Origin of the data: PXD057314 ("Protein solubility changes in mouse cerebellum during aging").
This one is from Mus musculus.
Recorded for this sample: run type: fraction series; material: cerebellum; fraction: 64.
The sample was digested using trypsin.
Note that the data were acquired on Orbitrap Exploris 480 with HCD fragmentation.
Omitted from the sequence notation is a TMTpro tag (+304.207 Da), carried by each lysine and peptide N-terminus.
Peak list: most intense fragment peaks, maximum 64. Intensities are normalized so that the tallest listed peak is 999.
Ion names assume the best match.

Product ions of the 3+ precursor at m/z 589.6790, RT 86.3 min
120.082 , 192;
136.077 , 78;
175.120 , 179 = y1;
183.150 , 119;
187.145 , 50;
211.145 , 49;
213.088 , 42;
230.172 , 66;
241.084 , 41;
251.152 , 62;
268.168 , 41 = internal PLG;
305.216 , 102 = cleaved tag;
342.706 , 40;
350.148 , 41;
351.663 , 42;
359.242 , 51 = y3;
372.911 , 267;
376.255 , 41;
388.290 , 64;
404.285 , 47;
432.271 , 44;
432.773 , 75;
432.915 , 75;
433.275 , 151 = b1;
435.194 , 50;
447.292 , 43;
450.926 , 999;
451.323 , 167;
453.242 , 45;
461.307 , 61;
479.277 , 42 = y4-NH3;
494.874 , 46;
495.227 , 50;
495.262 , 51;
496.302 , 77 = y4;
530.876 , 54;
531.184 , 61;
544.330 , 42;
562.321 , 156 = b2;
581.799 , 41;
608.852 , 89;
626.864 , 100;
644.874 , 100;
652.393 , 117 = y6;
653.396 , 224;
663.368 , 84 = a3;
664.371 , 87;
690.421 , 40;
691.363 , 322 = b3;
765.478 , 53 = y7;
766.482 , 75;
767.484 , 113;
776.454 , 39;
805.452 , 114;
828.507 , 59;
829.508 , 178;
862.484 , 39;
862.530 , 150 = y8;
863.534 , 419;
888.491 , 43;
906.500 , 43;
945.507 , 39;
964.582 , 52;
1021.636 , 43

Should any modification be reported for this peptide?
Modifications to report: none.

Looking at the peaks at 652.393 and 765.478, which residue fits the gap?
A gap of 113.085 fits leucine or isoleucine (L/I), residue mass 113.084.

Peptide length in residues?
A total of 13 residues.

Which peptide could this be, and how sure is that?
1. QEELTPLGVHLAR 99%

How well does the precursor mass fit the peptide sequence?
We calculate m/z 589.6743, so the error is +7.9 ppm.

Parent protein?
ATP-dependent DNA/RNA helicase DHX36 (Dhx36, Q8VHK9), residues 676 to 688.

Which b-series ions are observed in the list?
b1, b2 and b3.